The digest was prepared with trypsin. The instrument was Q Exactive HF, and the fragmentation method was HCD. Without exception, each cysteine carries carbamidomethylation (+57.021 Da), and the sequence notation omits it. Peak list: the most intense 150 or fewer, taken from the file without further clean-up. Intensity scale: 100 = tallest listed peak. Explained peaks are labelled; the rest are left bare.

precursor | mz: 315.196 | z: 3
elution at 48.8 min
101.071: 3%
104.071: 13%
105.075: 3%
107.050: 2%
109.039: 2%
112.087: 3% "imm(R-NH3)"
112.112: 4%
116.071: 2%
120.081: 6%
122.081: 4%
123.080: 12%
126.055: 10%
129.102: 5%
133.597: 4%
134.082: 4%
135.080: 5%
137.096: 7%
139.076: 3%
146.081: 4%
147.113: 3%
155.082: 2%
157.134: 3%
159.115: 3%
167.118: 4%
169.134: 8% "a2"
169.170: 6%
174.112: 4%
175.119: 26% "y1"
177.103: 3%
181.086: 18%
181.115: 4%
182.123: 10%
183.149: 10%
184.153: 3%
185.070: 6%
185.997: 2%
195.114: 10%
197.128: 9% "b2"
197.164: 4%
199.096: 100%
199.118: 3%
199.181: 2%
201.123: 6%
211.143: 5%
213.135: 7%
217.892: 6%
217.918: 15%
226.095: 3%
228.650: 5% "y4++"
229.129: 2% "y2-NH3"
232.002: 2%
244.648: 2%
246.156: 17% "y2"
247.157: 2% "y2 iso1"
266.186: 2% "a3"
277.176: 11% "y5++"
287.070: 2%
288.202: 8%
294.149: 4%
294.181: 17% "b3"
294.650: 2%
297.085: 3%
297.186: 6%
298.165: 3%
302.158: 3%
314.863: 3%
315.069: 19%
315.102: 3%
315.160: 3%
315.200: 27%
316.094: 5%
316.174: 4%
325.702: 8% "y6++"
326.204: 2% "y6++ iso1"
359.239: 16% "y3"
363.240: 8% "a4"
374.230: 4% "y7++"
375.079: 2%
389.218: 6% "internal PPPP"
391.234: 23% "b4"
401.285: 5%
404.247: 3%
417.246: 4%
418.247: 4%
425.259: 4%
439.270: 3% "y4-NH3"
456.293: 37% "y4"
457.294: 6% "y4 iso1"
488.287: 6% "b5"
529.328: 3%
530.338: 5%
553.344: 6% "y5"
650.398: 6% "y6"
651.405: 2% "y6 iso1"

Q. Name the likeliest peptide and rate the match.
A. VPPPPPIAR, confident, 99%